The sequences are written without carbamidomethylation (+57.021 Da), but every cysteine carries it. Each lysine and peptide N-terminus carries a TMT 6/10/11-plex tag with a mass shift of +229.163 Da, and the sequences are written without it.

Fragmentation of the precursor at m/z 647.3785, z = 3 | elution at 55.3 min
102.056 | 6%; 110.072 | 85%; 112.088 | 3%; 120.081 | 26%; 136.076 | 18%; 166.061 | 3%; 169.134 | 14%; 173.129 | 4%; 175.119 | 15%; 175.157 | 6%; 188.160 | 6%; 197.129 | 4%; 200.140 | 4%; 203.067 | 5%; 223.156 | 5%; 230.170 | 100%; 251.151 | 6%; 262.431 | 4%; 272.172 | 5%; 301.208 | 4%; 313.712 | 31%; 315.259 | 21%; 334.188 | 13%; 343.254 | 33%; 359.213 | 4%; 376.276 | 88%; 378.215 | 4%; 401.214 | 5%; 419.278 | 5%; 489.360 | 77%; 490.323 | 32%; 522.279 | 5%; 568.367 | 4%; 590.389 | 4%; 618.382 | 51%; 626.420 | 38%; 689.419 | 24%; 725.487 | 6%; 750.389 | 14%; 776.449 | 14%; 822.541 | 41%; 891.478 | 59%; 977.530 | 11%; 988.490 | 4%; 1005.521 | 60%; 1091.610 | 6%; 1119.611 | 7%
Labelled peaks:
- 376.276: y(1)
- 489.360: y(2)
- 626.420: y(3)
- 313.712: y(3)^2
- 725.487: y(4)
- 822.541: y(5)
- 343.254: b(1)
- 490.323: b(2)
- 618.382: b(3)
- 689.419: b(4)
- 776.449: b(5)
- 891.478: b(6)
- 1005.521: b(7)
- 988.490: b(7)-NH3
- 315.259: a(1)
- 590.389: a(3)
- 977.530: a(7)
- 169.134: internal PV-CO
- 197.129: internal PV
- 203.067: internal SD
- 223.156: internal HL-CO
- 251.151: internal HL
- 334.188: internal PVH
- 110.072: imm. H
- 120.081: imm. F
- 230.170: cleaved tag
Best match: IFQASDNIPVHLK (high)
Mods: only the fixed ones; Chemical formula: C84[13C]8H148N20[15N]2O23; Bonds covered: 12 of 12; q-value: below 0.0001; Protein match: Cytochrome c oxidase subunit 7A2-like, mitochondrial (cox7a2l, Q7SXI1); Protein's organism: Danio rerio; Measured neutral mass: 1939.114 Da; Order taken from the database: none

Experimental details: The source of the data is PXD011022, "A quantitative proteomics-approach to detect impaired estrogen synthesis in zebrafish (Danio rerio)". The sample under study is from Danio rerio. Experimental condition: material: testis; time: 21 days exposure. Peptides were produced with trypsin as the protease. Instrument = Q Exactive.